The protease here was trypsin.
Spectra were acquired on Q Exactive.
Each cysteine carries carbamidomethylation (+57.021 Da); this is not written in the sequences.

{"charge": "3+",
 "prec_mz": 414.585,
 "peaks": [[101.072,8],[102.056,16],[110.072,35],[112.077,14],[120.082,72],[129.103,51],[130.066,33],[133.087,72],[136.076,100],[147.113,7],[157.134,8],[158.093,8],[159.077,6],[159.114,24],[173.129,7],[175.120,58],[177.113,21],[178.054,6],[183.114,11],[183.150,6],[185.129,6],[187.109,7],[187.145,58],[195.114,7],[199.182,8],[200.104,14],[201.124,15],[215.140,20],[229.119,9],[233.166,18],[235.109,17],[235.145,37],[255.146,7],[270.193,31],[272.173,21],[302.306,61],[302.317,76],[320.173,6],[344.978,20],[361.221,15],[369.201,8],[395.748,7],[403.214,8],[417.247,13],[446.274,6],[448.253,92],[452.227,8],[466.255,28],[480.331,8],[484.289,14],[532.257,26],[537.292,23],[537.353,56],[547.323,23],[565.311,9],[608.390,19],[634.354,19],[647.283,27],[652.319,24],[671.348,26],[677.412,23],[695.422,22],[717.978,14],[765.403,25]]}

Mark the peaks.
158.093: y1-NH3, 175.120: y1, 270.193: b2, 361.221: y3, 448.253: y4, 480.331: b4, 537.353: b5, 547.323: y5, 608.390: b6, 634.354: y6, 677.412: b7-H2O, 695.422: b7

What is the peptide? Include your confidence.
RLPLGASVSSVR
P(correct): 0.99

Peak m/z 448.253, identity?
The peak at m/z 448.253 comes from y4, that is, the last 4 residues (SSVR), charge 1+.

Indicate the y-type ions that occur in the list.
y1, y3, y4, y5 and y6.

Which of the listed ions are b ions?
b2, b4, b5, b6 and b7.